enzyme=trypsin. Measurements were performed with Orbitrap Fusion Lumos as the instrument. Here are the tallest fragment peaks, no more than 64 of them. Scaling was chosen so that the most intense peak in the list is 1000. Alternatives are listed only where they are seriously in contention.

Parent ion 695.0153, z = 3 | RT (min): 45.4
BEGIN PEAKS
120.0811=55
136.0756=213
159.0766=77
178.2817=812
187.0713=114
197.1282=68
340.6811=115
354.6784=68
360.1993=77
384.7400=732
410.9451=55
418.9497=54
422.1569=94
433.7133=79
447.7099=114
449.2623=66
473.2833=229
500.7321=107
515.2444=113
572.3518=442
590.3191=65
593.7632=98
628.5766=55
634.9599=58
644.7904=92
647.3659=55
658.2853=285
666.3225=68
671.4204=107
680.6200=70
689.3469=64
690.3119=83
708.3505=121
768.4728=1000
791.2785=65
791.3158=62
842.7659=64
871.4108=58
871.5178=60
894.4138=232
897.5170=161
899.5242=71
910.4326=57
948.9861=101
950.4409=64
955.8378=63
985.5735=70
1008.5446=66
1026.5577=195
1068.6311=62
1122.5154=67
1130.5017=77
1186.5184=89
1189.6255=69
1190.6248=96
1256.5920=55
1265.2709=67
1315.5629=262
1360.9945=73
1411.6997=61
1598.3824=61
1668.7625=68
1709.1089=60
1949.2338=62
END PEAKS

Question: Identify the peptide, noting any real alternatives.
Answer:
* GEPLHM[Oxidation]NVYEEPVVLQGR, 0.99

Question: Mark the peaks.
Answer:
360.1993	y3
473.2833	y4
572.3518	y5
671.4204	y6
768.4728	y7
384.7400	y7^2+
897.5170	y8
449.2623	y8^2+
1026.5577	y9
1189.6255	y10
948.9861	y16^2+
187.0713	b2
894.4138	b8
447.7099	b8^2+
1186.5184	b10
593.7632	b10^2+
1315.5629	b11
658.2853	b11^2+
1008.5446	y9-H2O
1122.5154	b10-CH4SO
159.0766	a2
197.1282	int. PV
422.1569	int. YEE
708.3505	int. PLHM[Oxidation]NV
136.0756	imm(Y)
1190.6248	y10 isotope

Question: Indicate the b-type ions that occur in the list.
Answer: b2, b8, b10 and b11.

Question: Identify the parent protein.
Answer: Maltose phosphorylase (mdxK, O06993), residues 732 to 749.